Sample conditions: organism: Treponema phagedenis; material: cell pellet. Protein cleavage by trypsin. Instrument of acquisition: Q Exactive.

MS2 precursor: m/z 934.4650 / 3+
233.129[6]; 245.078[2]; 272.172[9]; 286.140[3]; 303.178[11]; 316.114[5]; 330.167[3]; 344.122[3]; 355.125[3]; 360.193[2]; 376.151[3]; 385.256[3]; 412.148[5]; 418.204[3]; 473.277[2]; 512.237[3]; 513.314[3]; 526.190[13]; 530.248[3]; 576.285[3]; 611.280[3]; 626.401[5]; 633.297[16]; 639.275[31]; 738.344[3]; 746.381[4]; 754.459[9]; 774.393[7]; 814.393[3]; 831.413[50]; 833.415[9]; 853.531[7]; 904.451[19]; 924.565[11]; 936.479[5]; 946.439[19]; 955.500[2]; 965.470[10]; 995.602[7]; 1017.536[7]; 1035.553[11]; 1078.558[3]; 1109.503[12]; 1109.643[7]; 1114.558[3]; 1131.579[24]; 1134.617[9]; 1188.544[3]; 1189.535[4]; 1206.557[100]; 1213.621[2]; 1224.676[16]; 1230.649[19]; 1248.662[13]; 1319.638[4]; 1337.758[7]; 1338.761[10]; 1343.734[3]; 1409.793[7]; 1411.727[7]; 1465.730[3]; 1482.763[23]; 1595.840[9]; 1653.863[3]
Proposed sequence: GIDIEGITHVVNYAIPYDGPTYTHR
Match probability: 0.90
Other contenders: none
Calculated monoisotopic mass: 2800.3820 Da
Precursor error: -3.2 ppm
Matched intensity: 52%
Bond coverage: 13 of 24
Measured neutral mass: 2800.373 Da
Annotation:
286.140,b3
330.167,y5-18^2+
376.151,int PYD
576.285,y4
774.393,y6
814.393,y7-17
831.413,y7
936.479,b9
946.439,y8
1017.536,b10-18
1035.553,b10
1109.503,y9
1134.617,b11
1188.544,y10-18
1189.535,y10-17
1206.557,y10
1230.649,b12-18
1248.662,b12
1319.638,y11
1411.727,b13
1465.730,b14-17
1482.763,b14
1595.840,b15
Probable co-eluting peptide: TLDEAIDNAAVQLQIPR (2+, m/z 934.00): y2 272.172, y3 385.256, y4 513.314, b5 530.248, y5 626.401, y6 754.459, y7 853.531, y8 924.565, y9 995.602, y10 1109.643, y11 1224.676, y12 1337.758